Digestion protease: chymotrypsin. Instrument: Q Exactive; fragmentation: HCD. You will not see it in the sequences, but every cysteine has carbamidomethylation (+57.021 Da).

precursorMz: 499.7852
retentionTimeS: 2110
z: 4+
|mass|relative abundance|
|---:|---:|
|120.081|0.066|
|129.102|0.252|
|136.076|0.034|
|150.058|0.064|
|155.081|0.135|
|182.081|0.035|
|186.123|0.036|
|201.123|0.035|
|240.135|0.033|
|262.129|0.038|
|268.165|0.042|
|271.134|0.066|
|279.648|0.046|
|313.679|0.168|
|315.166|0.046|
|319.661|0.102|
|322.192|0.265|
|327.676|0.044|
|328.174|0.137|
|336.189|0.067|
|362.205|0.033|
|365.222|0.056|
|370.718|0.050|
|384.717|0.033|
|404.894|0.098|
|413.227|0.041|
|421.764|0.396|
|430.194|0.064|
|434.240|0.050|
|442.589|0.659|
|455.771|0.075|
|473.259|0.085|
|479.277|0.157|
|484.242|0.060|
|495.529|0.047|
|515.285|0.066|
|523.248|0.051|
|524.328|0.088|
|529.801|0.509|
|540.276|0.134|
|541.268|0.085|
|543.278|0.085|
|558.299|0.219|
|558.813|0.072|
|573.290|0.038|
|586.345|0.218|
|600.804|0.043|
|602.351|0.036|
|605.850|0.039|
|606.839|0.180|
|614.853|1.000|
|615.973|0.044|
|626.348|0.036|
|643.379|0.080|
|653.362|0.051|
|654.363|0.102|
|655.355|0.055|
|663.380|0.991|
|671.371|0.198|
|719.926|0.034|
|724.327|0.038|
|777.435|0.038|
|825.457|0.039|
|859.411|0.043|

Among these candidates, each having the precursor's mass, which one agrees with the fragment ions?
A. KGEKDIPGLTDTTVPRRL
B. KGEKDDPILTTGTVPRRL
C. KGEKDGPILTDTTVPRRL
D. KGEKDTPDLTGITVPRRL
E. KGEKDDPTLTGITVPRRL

Choice A (KGEKDIPGLTDTTVPRRL). Matched b and y ions per candidate: 16 for A, 6 for B, 12 for C, 7 for D and 7 for E.

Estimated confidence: very strong, 99%
Assigned peaks: y11^2 614.85 | y12^2 663.38 | y12^3 442.59 | y9^2 529.80 | y7^2 421.76 | y10^2 586.35 | b6 671.37 | y8^2 479.28 | internal PG 155.08 | b5-18 540.28 | y4-17 524.33 | a6 643.38 | b6^2 336.19 | b5-17^2 271.13 | internal GEKD 430.19 | internal PGLTD 484.24 | b6-18 653.36 | precursor-17^4 495.53 | b5^2 279.65 | b3 315.17 | b6-17^2 327.68 | internal IPG 268.17 | b8^2 413.23 | y11-18^2 605.85 | y14^2 777.44 | b2 186.12 | internal TV 201.12 | y13^2 719.93 | b7^2 384.72